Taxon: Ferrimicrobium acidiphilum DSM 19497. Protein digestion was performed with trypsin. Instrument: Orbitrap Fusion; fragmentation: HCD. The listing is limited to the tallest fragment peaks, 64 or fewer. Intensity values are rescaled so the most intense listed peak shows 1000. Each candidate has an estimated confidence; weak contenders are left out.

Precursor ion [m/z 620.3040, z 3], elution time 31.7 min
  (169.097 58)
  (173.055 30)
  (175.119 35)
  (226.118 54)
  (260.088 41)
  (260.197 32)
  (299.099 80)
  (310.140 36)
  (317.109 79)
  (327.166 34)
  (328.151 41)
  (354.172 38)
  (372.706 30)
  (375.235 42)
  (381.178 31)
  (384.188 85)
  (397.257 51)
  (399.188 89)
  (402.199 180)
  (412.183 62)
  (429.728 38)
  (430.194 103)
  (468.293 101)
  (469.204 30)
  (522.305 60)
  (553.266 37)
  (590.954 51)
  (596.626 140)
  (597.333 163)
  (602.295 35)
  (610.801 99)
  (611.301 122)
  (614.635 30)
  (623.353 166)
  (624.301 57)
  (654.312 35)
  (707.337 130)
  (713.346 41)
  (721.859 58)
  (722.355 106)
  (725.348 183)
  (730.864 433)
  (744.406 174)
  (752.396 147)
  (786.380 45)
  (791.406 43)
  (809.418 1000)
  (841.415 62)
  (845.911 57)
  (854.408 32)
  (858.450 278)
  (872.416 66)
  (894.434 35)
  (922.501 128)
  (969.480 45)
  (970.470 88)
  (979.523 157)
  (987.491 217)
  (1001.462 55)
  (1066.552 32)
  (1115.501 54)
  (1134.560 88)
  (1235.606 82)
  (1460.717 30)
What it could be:
1) APTEPQTFENFEAHLK - very strong
Mods: none; Molecular formula: C84H123N21O27; Theoretical neutral mass: 1857.8897 Da; Precursor mass error: +0.2 ppm; Matched intensity: 54%; Backbone bonds with an ion: 12 of 15; Taxon: Ferrimicrobium acidiphilum; Observed mass: 1857.890 Da; Order not fixed by the main ion series: T3-E4, P5-Q6, L15-K16
Peak identities: y(12)^2 730.86, y(7) 858.45, y(8) 987.49, b(7) 725.35, y(6) 744.41, y(5) 597.33, y(15)^3 596.63, b(7)-18 707.34, y(12)-17^2 722.36, y(4) 468.29, b(4) 399.19, y(9) 1134.56, y(8)-17 970.47, y(10) 1235.61, b(8) 872.42, y(7)-17 841.42, b(2) 169.10, y(12)-18^2 721.86, b(6) 624.30, y(14)^2 845.91, b(9) 1001.46, b(10) 1115.50, int PQ 226.12, y(3) 397.26, y(8)-18 969.48, y(13)-18^2 786.38, int PTE 328.15, y(7)^2 429.73, int PTEPQ 553.27, int PTE-18 310.14, y(15)^2 894.43, int PTEPQT 654.31, int PQT 327.17, b(8)-18 854.41, y(2) 260.20, b(4)-18 381.18, y(12) 1460.72, y(6)^2 372.71, parent-17^3 614.64